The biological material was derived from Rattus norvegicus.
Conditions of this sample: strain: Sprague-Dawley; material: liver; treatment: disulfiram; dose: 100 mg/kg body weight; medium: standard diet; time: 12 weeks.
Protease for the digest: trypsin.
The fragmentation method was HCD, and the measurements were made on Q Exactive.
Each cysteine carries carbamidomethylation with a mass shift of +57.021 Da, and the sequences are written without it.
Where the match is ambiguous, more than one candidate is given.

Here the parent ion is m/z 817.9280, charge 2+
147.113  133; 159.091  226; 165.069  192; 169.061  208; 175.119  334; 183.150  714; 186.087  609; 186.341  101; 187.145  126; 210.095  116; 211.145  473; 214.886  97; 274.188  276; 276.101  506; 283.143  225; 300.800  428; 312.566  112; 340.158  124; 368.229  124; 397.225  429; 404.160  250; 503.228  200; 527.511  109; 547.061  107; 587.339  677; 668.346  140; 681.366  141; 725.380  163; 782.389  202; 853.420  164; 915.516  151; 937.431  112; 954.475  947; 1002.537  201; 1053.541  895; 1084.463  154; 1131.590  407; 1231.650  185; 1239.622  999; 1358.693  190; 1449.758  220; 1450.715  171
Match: GQPIWVTANHQEVR (very strong)
Molecular formula: C72H111N23O21
Share of listed intensity explained: 60%
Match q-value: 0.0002
Protein: Ectonucleotide pyrophosphatase/phosphodiesterase family member 1 (Enpp1, Q924C3)
Organism: Rattus norvegicus
Order not shown by the fragments: G1-Q2, H10-E12
Peak identities:
ion	m/z
imm(W)	159.09
b2-NH3	169.06
y1	175.12
int. PI-CO	183.15
b2	186.09
int. PI	211.15
y2	274.19
b3	283.14
int. PIW	397.23
y5	668.35
b6	681.37
y12^2	725.38
y6	782.39
y7	853.42
y8	954.48
y9	1053.54
y10	1239.62
y12	1449.76
Likely co-fragmented peptide: M(+15.99)QQVESSLQPETLK [z=2] - y1 147.11, b2 276.10, b3 404.16, b4 503.23, y5 587.34, y8 915.52, y10 1131.59